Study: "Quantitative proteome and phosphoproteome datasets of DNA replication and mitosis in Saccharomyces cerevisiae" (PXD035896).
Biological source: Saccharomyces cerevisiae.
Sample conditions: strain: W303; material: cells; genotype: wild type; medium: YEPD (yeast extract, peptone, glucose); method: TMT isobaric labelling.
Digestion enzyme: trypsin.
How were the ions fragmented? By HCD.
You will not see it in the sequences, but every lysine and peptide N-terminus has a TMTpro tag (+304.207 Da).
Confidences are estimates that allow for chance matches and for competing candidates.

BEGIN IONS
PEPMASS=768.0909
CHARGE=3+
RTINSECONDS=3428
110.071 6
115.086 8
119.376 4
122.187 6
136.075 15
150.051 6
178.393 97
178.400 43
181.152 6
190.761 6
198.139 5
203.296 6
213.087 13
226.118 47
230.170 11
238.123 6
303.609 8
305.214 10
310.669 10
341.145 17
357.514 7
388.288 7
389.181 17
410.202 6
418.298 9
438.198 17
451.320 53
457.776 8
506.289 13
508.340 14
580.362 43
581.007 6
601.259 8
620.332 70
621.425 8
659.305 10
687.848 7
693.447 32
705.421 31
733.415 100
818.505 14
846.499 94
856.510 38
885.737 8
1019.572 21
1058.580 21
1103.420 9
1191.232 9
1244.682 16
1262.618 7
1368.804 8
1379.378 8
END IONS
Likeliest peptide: SNNLIPDPQYYLEK, 0.99
Elemental formula: C93[13C]14H166N20[15N]4O31
Theoretical neutral mass: 2301.2502 Da
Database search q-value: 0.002
Protein: DNA polymerase alpha catalytic subunit A (POL1, P13382)
Order not fixed by the main ion series: S1-N2, P6-D7, P8-Q9
Assigned peaks: 136.08 = imm Y | 213.09 = internal PD | 226.12 = internal PQ | 305.21 = cleaved tag | 341.15 = internal DPQ | 389.18 = internal PQY | 438.20 = internal PDPQ | 451.32 = y1 | 506.29 = b2 | 580.36 = y2 | 601.26 = internal PDPQY | 620.33 = b3 | 693.45 = y3 | 705.42 = a4 | 733.42 = b4 | 818.51 = a5 | 846.50 = b5 | 856.51 = y4 | 1019.57 = y5 | 1058.58 = b7 | 1244.68 = y7